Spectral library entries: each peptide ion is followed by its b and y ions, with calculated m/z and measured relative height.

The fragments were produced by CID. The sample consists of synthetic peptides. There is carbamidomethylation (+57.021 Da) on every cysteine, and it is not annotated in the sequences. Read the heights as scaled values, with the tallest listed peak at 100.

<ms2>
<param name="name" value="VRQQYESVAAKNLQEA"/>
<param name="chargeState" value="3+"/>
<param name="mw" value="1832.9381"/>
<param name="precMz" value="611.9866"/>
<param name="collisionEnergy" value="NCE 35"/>
<mz>219.098 347.156 402.704 422.730 446.220 531.272 566.791 574.283 630.838 675.357 687.860 702.378 744.402 773.415 804.400 808.431 844.452 872.952 891.432 990.500 1061.537 1132.575</mz>
<int>4 9 4 7 6 49 15 5 12 1 6 12 100 22 5 72 24 10 6 9 2 6</int>
<ion>"y2+" "y3+" "b6++" "y8++" "b7++" "b9++" "b10++" "y5+" "b11++" "b5+" "b12++" "y6+" "b13++" "y7+" "b6+" "b14++" "y8+" "b15++" "b7+" "b8+" "b9+" "b10+"</ion>
</ms2>

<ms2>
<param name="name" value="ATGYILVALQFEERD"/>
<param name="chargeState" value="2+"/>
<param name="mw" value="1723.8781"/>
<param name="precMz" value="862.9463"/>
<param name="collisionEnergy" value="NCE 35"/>
<mz>290.146 393.177 419.188 506.261 548.231 619.345 695.299 718.413 748.393 776.904 789.451 796.428 823.358 827.428 902.535 936.442 1007.479 1030.593 1106.548 1177.662 1219.632 1306.704 1332.716 1435.747</mz>
<int>2 2 7 5 11 10 31 19 3 2 20 100 30 3 19 28 47 16 20 10 18 10 4 6</int>
<ion>"y2+" "b4+" "y3+" "b5+" "y4+" "b6+" "y5+" "b7+" "y12++" "y13++" "b8+" "b14++" "y6+" "y14++" "b9+" "y7+" "y8+" "b10+" "y9+" "b11+" "y10+" "b12+" "y11+" "b13+"</ion>
</ms2>

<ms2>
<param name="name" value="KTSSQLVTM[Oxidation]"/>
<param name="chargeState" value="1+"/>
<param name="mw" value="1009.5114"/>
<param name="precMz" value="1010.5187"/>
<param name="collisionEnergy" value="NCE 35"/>
<mz>404.214 479.253 532.273 607.312 645.357 744.425 781.376 845.473 882.424</mz>
<int>1 5 6 2 19 100 4 56 7</int>
<ion>"b4+" "y4+" "b5+" "y5+" "b6+" "b7+" "y7+" "b8+" "y8+"</ion>
</ms2>

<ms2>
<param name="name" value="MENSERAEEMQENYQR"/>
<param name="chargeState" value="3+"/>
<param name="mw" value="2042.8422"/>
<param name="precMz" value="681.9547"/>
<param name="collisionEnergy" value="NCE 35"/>
<mz>233.624 261.090 303.178 355.167 374.158 375.133 409.677 419.196 462.165 466.241 474.198 484.716 538.719 549.238 580.284 591.208 604.240 613.759 649.278 668.269 709.326 727.328 732.790 747.309 789.812 791.849 818.346 835.365 837.385 871.343 892.387 935.373 947.389 956.908 968.425 1076.431 1097.468 1207.472 1335.530</mz>
<int>2 12 7 2 1 3 1 6 1 14 10 10 21 3 27 2 22 3 5 21 42 7 26 2 11 8 3 15 26 16 100 18 12 29 8 20 5 7 2</int>
<ion>"y3++" "b2+" "y2+" "y5++" "b6++" "b3+" "b7++" "y6++" "b4+" "y3+" "b8++" "y7++" "b9++" "y8++" "y4+" "b5+" "b10++" "y9++" "y10++" "b11++" "y5+" "y11++" "b12++" "b6+" "b13++" "y12++" "b7+" "y13++" "y6+" "b14++" "y14++" "b15++" "b8+" "y15++" "y7+" "b9+" "y8+" "b10+" "b11+"</ion>
</ms2>